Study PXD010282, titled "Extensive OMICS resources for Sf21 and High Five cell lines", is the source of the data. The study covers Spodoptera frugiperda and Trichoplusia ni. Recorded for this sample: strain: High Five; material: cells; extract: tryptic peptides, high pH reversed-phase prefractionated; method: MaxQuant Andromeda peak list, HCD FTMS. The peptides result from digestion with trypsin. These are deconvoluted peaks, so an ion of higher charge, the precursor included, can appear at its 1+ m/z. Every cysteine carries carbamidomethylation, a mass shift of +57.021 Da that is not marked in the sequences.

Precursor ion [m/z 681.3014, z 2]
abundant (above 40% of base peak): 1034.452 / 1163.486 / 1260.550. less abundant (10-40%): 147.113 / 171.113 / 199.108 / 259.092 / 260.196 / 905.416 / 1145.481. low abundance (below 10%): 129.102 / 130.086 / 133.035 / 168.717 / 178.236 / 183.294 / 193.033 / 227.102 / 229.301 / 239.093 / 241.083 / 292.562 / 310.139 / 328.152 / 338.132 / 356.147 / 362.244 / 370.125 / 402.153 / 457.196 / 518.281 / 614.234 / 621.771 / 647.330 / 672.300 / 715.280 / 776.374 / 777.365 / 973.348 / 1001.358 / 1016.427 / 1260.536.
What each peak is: 147.113 [y1 +K]; 260.196 [y2 +I]; 518.281 [y4 +EE]; 647.330 [y5 +E]; 776.374 [y6 +E]; 905.416 [y7 +E]; 1034.452 [y8 +E]; 1163.486 [y9 +E]; 1260.550 [y10 +P]; 199.108 [b2 +TP]; 328.152 [b3 +E]; 457.196 [b4 +E]; 715.280 [b6 +EE]; 973.348 [b8 +EE]; 129.102 [y1-H2O]; 130.086 [y1-NH3]; 1016.427 [y8-H2O]; 1145.481 [y9-H2O]; 621.771 [y10-H2O^2]; 310.139 [b3-H2O]; 171.113 [a2]; 672.300 [precursor-H2O^2]; 227.102 [int. PE]; 241.083 [int. EE-H2O]; 259.092 [int. EE]; 338.132 [int. PEE-H2O]; 356.147 [int. PEE]; 614.234 [int. PEEEE]
Rank 1: TPEEEEEEEIK - 99%
Modifications: none | Calculated monoisotopic mass: 1360.5882 Da | Precursor mass error: +0.0 ppm | Explained intensity: 89% | Cleavages seen: 10 of 10 | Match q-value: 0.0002 | Observed mass: 1360.588 Da | Order not fixed by the main ion series: none